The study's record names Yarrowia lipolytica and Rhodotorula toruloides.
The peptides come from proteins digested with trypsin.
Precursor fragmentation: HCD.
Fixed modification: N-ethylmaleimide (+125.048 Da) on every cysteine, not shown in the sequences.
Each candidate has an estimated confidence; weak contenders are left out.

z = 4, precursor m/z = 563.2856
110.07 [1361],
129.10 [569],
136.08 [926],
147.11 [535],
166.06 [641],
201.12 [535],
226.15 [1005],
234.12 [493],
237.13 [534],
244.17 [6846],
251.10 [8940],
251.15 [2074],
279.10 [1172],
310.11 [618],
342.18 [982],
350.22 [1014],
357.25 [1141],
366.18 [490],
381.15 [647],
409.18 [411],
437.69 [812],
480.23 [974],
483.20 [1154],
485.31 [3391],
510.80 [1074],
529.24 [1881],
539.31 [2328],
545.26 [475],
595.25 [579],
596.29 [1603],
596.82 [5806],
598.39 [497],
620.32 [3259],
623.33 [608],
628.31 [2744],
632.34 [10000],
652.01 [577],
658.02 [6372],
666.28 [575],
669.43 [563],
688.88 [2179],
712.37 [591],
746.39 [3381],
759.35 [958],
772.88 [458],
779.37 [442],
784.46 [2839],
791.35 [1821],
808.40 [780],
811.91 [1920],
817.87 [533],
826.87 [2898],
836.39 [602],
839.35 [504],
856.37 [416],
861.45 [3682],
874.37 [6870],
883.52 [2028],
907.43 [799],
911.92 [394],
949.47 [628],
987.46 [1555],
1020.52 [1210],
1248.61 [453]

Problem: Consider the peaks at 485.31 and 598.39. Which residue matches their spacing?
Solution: Difference 113.08, in line with leucine or isoleucine (L/I) (residue mass 113.08).

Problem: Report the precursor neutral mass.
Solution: Evaluating 4 × (m/z − 1.00728) gives 2249.113 Da.

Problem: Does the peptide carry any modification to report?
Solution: No, none to report.

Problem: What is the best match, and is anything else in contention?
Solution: DYIHVMDLADGHVDALGALPK - 0.99

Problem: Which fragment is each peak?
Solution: 632.34 [y13 2+] | 251.10 [a2] | 874.37 [b7] | 244.17 [y2] | 658.02 [y19 3+] | 596.82 [y12 2+] | 861.45 [y17 2+] | 485.31 [y5] | 746.39 [y15 2+] | 620.32 [y18 3+] | 826.87 [b15 2+] | 784.46 [y8] | 628.31 [b5] | 539.31 [y11 2+] | 688.88 [y14 2+] | 251.15 [internal IH] | 883.52 [y9] | 811.91 [y16 2+] | 529.24 [b4] | 791.35 [b14 2+] | 987.46 [b8] | 110.07 [imm H] | 279.10 [b2] | 483.20 [internal HVMD] | 357.25 [y3] | 510.80 [y10 2+] | 350.22 [internal IHV] | 226.15 [y2-H2O] | 759.35 [b6] | 136.08 [imm Y] | 437.69 [b7 2+] | 381.15 [internal ADGH] | 310.11 [internal DGH] | 623.33 [y13-H2O 2+] | 712.37 [y20 3+] | 129.10 [y1-H2O] | 669.43 [y7] | 147.11 [y1] | 237.13 [internal HV] | 817.87 [b15-H2O 2+] | 598.39 [y6] | 409.18 [internal DGHV] | 911.92 [b17 2+]

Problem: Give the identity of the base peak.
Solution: m/z 632.34 represents y13 2+, namely the last 13 residues (ADGHVDALGALPK), charge 2+.

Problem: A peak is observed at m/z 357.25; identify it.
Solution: Peak at m/z 357.25, assigned y3: the last 3 residues (LPK), charge 1+.